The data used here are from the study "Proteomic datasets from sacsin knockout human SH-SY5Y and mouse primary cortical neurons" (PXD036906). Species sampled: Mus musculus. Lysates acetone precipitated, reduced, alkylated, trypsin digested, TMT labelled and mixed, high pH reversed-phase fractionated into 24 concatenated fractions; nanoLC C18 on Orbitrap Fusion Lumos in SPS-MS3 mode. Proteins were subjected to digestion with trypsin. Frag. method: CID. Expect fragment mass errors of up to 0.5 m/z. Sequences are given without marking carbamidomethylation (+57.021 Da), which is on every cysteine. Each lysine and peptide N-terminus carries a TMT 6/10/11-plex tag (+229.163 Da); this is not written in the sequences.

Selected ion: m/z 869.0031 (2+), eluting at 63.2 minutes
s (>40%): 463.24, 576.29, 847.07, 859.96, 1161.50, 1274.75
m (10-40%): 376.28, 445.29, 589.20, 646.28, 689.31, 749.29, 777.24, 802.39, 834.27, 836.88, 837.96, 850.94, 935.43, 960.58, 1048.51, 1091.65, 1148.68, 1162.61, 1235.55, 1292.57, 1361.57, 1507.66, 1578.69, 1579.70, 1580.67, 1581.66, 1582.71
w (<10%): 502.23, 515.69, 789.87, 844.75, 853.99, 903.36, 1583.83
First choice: GGTGSGMGTLLISK (prob. 99%)
Modifications: only the fixed ones; Chemical formula: C69[13C]8H135N17[15N]2O23S; Calculated mass: 1735.9908 Da; Mass error: +0.5 ppm; Share of listed intensity explained: 70%; Cleavages seen: 11 of 13; Neutral mass: 1735.992 Da; Residues the ladder does not order: G1-T3
Interpreted peaks: 376.28 [y1], 445.29 [b3], 463.24 [y2], 502.23 [b4], 576.29 [y3], 589.20 [b5], 646.28 [b6], 689.31 [y4], 749.29 [a7], 777.24 [b7], 802.39 [y5], 834.27 [b8], 859.96 [precursor-H2O(2+)], 903.36 [y6], 935.43 [b9], 960.58 [y7], 1048.51 [b10], 1091.65 [y8], 1148.68 [y9], 1161.50 [b11], 1162.61 [b11 iso1], 1235.55 [y10], 1274.75 [b12], 1292.57 [y11], 1361.57 [b13]